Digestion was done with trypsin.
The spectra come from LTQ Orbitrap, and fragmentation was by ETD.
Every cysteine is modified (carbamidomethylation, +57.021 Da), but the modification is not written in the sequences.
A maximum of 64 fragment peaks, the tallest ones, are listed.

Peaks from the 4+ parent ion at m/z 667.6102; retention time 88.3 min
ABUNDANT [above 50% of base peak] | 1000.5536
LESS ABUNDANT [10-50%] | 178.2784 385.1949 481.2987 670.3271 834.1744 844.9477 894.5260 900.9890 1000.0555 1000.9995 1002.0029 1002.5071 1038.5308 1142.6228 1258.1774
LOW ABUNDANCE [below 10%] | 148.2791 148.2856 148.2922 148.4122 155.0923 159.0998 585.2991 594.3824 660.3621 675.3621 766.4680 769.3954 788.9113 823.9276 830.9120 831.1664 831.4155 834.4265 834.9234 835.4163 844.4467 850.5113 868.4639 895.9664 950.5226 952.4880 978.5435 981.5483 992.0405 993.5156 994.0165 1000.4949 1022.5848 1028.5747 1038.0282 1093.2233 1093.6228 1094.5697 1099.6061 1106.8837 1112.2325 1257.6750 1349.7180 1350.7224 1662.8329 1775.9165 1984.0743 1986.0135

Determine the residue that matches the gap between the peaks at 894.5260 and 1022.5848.
The match is glutamine (Q): gap 128.0588, residue mass 128.0586.

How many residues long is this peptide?
Peptide length = 25 residues.

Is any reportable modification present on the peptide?
No, none to report.

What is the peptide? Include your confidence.
  HRGLLATQQAEPSPPSIVVTPSEPR - firm

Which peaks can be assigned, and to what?
y5 585.30, z1 159.10, z3 385.19, z6 670.33, z7 769.40, z8 868.46, z9 981.55, z13 1349.72, z13 2+ 675.36, z16 2+ 823.93, z19 2+ 1002.51, z20 2+ 1038.03, z21 2+ 1094.57, z24 2+ 1257.68, c1 155.09, c4 481.30, c5 594.38, c7 766.47, c8 894.53, c9 1022.58, c10 1093.62, c12 2+ 660.36, c16 2+ 844.45, c17 2+ 900.99, c18 2+ 950.52, c19 2+ 1000.06, c22 2+ 1142.62, z13+H 1350.72, z17+H 1775.92, c16 2+ isotope 844.95, z24 2+ isotope 1258.18

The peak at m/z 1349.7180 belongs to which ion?
What appears at m/z 1349.7180 is z13, namely the last 13 residues (SPPSIVVTPSEPR), charge 1+.

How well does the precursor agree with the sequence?
Theoretical m/z 667.6108; mass error -0.9 ppm.

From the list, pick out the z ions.
z1, z3, z6, z7, z8, z9, z13, z16, z19, z20, z21 and z24.

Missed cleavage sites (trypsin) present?
Missed sites: 1, after R2.